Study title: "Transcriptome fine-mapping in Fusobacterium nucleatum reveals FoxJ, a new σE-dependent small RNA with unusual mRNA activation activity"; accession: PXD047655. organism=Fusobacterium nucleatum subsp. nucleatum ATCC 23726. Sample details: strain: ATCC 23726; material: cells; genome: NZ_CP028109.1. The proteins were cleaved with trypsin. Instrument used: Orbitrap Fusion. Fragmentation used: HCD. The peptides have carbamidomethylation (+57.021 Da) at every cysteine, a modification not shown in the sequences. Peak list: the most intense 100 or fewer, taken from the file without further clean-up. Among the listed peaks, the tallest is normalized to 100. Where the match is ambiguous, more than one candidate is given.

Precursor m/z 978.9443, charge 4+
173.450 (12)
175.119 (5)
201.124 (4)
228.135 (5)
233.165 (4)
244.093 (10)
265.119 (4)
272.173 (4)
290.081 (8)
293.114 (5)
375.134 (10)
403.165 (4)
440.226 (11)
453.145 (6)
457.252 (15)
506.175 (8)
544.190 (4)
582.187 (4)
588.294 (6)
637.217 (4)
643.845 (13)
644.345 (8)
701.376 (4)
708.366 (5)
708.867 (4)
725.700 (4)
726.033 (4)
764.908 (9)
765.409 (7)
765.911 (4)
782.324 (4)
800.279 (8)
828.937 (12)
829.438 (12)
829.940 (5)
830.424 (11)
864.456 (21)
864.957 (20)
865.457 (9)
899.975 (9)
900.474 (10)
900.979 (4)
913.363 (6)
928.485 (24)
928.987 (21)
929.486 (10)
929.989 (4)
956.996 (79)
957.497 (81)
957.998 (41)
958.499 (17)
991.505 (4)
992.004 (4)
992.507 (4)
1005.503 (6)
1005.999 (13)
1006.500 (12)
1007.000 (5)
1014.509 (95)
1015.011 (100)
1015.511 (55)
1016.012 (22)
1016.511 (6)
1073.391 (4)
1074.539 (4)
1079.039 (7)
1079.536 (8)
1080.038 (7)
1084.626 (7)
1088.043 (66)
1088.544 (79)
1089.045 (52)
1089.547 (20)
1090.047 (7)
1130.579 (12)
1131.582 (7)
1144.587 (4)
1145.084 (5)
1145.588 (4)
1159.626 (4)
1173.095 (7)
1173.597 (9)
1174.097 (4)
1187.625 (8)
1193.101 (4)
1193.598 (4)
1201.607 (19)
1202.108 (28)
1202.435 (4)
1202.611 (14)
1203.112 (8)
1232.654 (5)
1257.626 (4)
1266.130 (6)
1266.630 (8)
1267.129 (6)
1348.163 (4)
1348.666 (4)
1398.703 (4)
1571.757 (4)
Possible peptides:
1) MMNEM[Oxidation]YLCEYEGGLFN[Deamidated]GGAAQLERPNAFLMPQGR as its M+1 isotope, probability 90%
Mods: oxidation on M5 and deamidation on N16
Intensity explained: 90%
Taxon: Fusobacterium nucleatum
Observed mass: 3911.748 Da (M+1 peak)
Order taken from the database: M1-E4, M5-Y10, P25-F28, P31-G33
Annotated peaks: y1 (175.119) | GGL internal (228.135) | NE internal (244.093) | EY-CO internal (265.119) | CE internal (290.081) | EY internal (293.114) | MNE internal (375.134) | LCE internal (403.165) | y4-NH3 (440.226) | CEY internal (453.145) | y4 (457.252) | b4 (506.175) | CEYE internal (582.187) | y5 (588.294) | y11^2 (643.845) | y11^2 13C (644.345) | y6 (701.376) | y12^2 (708.366) | y12^2 13C (708.867) | y20^3 (725.700) | y20^3 13C (726.033) | y13^2 (764.908) | y13^2 13C (765.409) | y13^2 13C2 (765.911) | y14^2 (828.937) | y14^2 13C (829.438) | y14^2 13C2 (829.940) | y15^2 (864.456) | y15^2 13C (864.957) | y15^2 13C2 (865.457) | y16^2 (899.975) | y16^2 13C (900.474) | y16^2 13C2 (900.979) | y17^2 (928.485) | y17^2 13C (928.987) | y17^2 13C2 (929.486) | y17^2 13C3 (929.989) | y18^2 (956.996) | y18^2 13C (957.497) | y18^2 13C2 (957.998) | y18^2 13C3 (958.499) | y19-H2O^2 (1005.503) | y19-NH3^2 (1005.999) | y19-NH3^2 13C (1006.500) | y19-NH3^2 13C2 (1007.000) | y19^2 (1014.509) | y19^2 13C (1015.011) | y19^2 13C2 (1015.511) | y19^2 13C3 (1016.012) | y20-H2O^2 (1079.039) | y20-H2O^2 13C (1079.536) | y20-H2O^2 13C2 (1080.038) | y20^2 (1088.043) | y20^2 13C (1088.544) | y20^2 13C2 (1089.045) | y20^2 13C3 (1089.547) | y10 (1130.579) | y10 13C (1131.582) | y21^2 (1144.587) | y21^2 13C (1145.084) | y21^2 13C2 (1145.588) | y22^2 (1173.095) | y22^2 13C (1173.597) | y22^2 13C2 (1174.097) | y23-NH3^2 (1193.101) | y23-NH3^2 13C (1193.598) | y23^2 (1201.607) | y23^2 13C (1202.108) | y23^2 13C2 (1202.611) | y23^2 13C3 (1203.112) | y24^2 (1266.130) | y24^2 13C (1266.630) | y24^2 13C2 (1267.129) | y12-NH3 (1398.703)